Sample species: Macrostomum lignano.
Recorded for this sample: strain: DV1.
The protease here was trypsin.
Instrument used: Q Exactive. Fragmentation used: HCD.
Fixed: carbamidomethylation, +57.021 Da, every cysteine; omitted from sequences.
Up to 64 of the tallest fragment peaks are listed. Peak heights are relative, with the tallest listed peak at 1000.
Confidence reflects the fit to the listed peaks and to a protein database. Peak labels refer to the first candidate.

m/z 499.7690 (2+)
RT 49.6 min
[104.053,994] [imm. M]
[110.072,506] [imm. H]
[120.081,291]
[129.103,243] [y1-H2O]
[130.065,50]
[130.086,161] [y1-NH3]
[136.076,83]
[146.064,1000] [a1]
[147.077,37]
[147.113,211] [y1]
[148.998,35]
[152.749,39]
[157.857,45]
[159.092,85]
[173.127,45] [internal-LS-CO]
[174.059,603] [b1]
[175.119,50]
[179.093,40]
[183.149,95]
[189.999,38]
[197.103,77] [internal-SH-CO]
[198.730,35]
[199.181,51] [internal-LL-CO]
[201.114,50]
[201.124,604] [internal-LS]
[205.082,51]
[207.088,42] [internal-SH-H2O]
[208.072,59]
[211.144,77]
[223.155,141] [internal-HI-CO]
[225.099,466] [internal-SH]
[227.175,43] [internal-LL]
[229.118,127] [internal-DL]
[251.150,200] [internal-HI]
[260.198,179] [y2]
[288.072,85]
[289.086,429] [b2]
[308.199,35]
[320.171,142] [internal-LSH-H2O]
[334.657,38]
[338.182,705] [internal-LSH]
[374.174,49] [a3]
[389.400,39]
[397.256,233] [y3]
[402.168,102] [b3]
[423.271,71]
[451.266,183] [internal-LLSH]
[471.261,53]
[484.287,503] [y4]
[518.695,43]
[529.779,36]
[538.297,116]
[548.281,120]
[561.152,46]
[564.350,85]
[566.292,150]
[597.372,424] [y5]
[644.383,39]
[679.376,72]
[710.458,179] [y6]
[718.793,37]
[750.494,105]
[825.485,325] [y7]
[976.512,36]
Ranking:
#1 [+42.0106]-MDLLSHIK (prob. 0.99)
Mods: acetylation on the N-terminus; Formula: C44H75N11O13S; Calculated monoisotopic mass: 997.5267 Da; Mass error: -3.2 ppm; Explained intensity: 79%; Protein's organism: Macrostomum lignano; Residues whose order the peaks leave open: none